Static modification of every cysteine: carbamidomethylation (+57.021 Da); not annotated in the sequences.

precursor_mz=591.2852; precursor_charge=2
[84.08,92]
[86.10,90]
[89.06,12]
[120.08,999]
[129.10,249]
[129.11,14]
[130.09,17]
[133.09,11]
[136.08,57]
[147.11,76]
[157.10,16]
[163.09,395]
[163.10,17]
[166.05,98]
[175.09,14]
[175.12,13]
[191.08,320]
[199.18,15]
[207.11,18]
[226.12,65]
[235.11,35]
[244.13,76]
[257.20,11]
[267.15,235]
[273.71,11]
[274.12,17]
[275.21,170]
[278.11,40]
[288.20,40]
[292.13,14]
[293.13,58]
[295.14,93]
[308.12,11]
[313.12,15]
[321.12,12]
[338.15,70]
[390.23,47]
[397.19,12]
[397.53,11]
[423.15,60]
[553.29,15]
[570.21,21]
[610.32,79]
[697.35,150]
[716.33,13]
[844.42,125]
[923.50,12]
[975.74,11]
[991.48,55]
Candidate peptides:
* (+43.01)-FFFSGYDKK (prob. 0.99)
Molecular formula: C58H76N12O15 | Precursor error: +0.5 ppm | Share of listed intensity explained: 85% | Cleavages seen: 8 of 8 | Protein: Carbonic anhydrase 4 (CA4, P22748) | Protein positions: 70-78 | Species: Homo sapiens | Neutral mass: 1180.556 Da | Order not shown by the fragments: none
Peak assignments: 84.08 (immonium K-NH3); 120.08 (immonium F); 129.10 (y1-H2O+); 130.09 (y1-NH3+); 136.08 (immonium Y); 147.11 (y1+); 163.09 (a1+); 191.08 (b1+); 207.11 (int FS-CO); 235.11 (int FS); 244.13 (int DK); 257.20 (y2-H2O+); 267.15 (int FF-CO); 274.12 (int FSG-H2O); 275.21 (y2+); 292.13 (int FSG); 295.14 (int FF); 308.12 (int SGY); 338.15 (b2+); 390.23 (y3+); 423.15 (int SGYD); 553.29 (y4+); 610.32 (y5+); 697.35 (y6+); 844.42 (y7+); 991.48 (y8+)

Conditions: Taxon: Homo sapiens. The sample: material: lung tissue; clinical group: adjacent non-tumor lung; method: label-free LC-MS/MS, Q Exactive, basic reversed-phase fractionation; fraction: bRPLC fraction 10. Protease used: trypsin. Tandem mass spectra were obtained by HCD.